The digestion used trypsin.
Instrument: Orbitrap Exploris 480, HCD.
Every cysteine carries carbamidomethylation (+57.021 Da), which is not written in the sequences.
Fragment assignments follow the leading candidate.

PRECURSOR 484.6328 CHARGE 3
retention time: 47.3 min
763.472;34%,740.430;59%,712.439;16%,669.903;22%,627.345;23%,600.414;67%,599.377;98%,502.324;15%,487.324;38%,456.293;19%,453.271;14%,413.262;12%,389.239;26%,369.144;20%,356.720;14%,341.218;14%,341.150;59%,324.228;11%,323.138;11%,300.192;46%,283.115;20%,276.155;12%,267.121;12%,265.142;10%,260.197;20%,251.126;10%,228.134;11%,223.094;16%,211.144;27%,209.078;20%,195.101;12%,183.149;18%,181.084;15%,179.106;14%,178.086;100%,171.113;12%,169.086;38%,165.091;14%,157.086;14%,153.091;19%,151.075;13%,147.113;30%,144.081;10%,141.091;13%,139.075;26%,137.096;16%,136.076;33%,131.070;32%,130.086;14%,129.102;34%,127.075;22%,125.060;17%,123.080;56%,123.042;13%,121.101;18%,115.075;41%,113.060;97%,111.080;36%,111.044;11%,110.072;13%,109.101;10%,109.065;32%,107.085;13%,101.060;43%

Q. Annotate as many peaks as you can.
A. 147.113 is y1; 276.155 is y2; 389.239 is y3; 502.324 is y4; 599.377 is y5; 300.192 is y5++; 669.903 is y12++; 171.113 is b2; 627.345 is b6; 740.430 is b7; 129.102 is y1-H2O; 130.086 is y1-NH3; 712.439 is a7; 324.228 is int LLP; 453.271 is int PLLE

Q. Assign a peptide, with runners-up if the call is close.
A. IGNVKDLLPLLEK (secure, 99%)

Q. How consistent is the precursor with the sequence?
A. Calc. m/z 484.6326, error +0.5 ppm.

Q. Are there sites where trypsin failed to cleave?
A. n = 1; after K5.

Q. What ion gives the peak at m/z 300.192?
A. The identity of the m/z 300.192 peak is y5++: the last 5 residues (PLLEK), charge 2+.